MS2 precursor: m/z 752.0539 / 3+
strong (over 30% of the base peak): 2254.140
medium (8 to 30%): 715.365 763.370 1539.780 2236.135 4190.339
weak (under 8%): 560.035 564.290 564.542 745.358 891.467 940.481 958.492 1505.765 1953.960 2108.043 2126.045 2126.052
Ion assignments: 763.370 is y(7); 891.467 is y(8) +K; 1539.780 is y(13); 2126.045 is y(19); 715.365 is b(7); 958.492 is b(9) +KD; 2108.043 is b(19); 745.358 is y(7)-H2O; 940.481 is b(9)-H2O; 2254.140 is precursor
Ranking:
1) KGDTVVDKDEYIKPGTTMEK	90%
Mods: none; Precursor mass error: +8.9 ppm; Intensity explained: 81%; From protein: Acetyl-CoA acetyltransferase (thlA, Q18AR0); Location: 208-227; Protein's organism: Clostridioides difficile; Residues the ladder does not order: G2-D7, K8-D9, E10-I12, P14-E19

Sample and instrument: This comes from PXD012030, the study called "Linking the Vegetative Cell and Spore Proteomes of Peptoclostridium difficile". The specimen is from Clostridioides difficile 630. Conditions of this sample: strain: 630; method: 15N metabolic labelling; ZIC-HILIC fractionation; nanoLC FT-ICR MS/MS. Digestion protease: trypsin.